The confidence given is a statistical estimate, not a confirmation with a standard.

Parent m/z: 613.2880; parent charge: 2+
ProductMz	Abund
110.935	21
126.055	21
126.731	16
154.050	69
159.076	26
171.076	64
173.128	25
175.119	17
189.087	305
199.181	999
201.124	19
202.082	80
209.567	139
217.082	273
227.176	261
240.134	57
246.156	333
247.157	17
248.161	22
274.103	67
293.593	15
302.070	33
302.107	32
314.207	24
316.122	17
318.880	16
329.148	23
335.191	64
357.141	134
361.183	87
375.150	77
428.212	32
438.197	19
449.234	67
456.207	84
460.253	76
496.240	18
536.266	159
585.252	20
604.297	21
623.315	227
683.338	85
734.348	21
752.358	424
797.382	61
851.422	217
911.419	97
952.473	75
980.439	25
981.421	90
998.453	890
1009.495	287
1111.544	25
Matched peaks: {"y1 +R": 175.119, "y2 +A": 246.156, "y3 +D": 361.183, "y4 +V": 460.253, "y5 +Y": 623.315, "y6 +E": 752.358, "y7 +V": 851.422, "y8 +T": 952.473, "y9 +G": 1009.495, "b2 +SE": 217.082, "b3 +G": 274.103, "b4 +T": 375.150, "y6-H2O": 734.348, "y9-H2O 2+": 496.240, "b4-H2O": 357.141, "b5-H2O": 456.207, "b6-H2O": 585.252, "a2": 189.087, "internal GT": 159.076, "internal TV-CO": 173.128, "internal TV": 201.124}
Suggested sequence: SEGTVEYVDAR - very strong, 99%
Theoretical neutral mass: 1224.5622 Da; Precursor mass error: -0.7 ppm; Cleavages seen: 9 of 10; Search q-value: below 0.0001; Protein: DNA-directed RNA polymerase subunit beta (rpoB, A0A3Q8CXX9); Order taken from the database: S1-E2
Further peaks fit a co-eluting peptide: LISNNFSNSTK (2+, m/z 612.81): b2 227.176, y2 248.161, b3 314.207, y3 335.191, y4 449.234, y5 536.266, y6 683.338, y7 797.382, y8 911.419, y9 998.453, y10 1111.544

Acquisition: Cultures TCA-precipitated, acetone washed, urea lysis with glass-bead disruption, DTT reduction, chloroacetamide alkylation, trypsin digestion, C18 desalting; nanoLC C18 120 min gradient on Q Exactive HF, data-dependent HCD, label-free. The sample: organism: Liquorilactobacillus hordei; strain: TMW 1.1822; material: whole culture cells; treatment: none (single culture); time: 10 hour; medium: water kefir medium. Protease for the digest: trypsin. Fragmentation was carried out by HCD, with Q Exactive HF as the instrument.